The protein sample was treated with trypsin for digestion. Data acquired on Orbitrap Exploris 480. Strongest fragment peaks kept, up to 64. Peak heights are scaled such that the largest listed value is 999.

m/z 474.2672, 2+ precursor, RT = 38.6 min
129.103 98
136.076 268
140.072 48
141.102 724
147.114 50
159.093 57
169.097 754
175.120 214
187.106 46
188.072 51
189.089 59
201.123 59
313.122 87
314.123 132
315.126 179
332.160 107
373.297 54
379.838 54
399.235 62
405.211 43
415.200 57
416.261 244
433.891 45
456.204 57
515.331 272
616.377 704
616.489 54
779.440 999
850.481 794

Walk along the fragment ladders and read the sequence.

The precursor, m/z 474.2672 with charge state 2+, has neutral mass 946.520 Da.

The y series goes from the C-terminus, and its starting value is water plus a proton (19.018):
y1 175.120: +156.102 = R
y ion 416.261: +241.141 = a mass that would fit L/I + Q
y ion 515.331: +99.070 = V
y ion 616.377: +101.046 = T
y ion 779.440: +163.063 = Y
y ion 850.481: +71.041 = A
MH+ exceeds the last y ion by 97.05, corresponding to P

b ladder, starting at 1.007 for a proton, read from the N-terminus:
b2 169.097: +168.090 = a mass that would fit A + P
b3 332.160: +163.063 = Y

These singly charged ions give only part of the sequence: PAYTV{241.141}R.

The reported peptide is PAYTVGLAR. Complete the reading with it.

- GLA: calculated 241.143, observed 241.141
Calculated mass 946.524 Da; observed 946.520 Da.

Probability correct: 99%
Annotation:
175.120 → y1
416.261 → y4
515.331 → y5
616.377 → y6
779.440 → y7
850.481 → y8
169.097 → b2
332.160 → b3
399.235 → y4-NH3
415.200 → b4-H2O
141.102 → a2
201.123 → internal-TV
136.076 → imm(Y)